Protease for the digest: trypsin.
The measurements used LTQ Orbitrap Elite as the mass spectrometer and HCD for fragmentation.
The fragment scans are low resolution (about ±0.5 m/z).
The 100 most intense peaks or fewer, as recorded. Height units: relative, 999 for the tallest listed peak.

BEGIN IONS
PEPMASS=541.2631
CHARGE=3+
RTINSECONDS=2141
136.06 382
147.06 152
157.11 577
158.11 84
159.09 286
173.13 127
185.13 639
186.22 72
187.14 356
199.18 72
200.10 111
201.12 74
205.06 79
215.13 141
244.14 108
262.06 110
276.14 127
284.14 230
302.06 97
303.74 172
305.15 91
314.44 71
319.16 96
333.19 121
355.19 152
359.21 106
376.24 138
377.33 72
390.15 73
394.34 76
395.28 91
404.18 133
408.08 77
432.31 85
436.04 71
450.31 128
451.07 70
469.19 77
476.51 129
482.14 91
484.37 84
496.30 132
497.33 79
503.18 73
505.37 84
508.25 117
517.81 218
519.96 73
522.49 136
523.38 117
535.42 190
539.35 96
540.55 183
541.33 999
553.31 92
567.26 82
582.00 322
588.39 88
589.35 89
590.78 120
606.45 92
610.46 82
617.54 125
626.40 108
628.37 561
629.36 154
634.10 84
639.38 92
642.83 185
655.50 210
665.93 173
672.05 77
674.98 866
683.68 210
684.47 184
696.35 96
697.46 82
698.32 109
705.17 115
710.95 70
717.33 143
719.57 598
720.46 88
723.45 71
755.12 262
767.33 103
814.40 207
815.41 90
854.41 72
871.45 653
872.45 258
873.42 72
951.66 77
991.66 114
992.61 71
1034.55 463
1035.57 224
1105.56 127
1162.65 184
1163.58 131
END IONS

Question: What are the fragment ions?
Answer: 147.06 [y(1)], 284.14 [y(2)], 355.19 [y(3)], 484.37 [y(4)], 628.37 [y(6)], 814.40 [y(7)], 871.45 [y(8)], 1034.55 [y(9)], 517.81 [y(9)(2+)], 1105.56 [y(10)], 553.31 [y(10)(2+)], 1162.65 [y(11)], 582.00 [y(11)(2+)], 655.50 [y(12)(2+)], 719.57 [y(14)(2+)], 755.12 [y(15)(2+)], 185.13 [b(2)], 588.39 [b(7)], 376.24 [b(8)(2+)], 674.98 [y(13)-H2O(2+)], 157.11 [a(2)], 432.31 [a(5)], 136.06 [Imm-Y], 159.09 [Imm-W], 629.36 [y(6) 13C], 815.41 [y(7) 13C], 872.45 [y(8) 13C], 1035.57 [y(9) 13C], 1163.58 [y(11) 13C]

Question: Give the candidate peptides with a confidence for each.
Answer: LAAGFGAYGWSGEAHK
Posterior probability: 0.99
Next best: none found

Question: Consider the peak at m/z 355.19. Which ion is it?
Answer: The m/z 355.19 peak is y(3), meaning the last 3 residues (AHK), charge 1+.

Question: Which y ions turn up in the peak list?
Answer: y1, y2, y3, y4, y6, y7, y8, y9, y10, y11, y12, y14 and y15.

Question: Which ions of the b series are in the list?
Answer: b2, b7 and b8.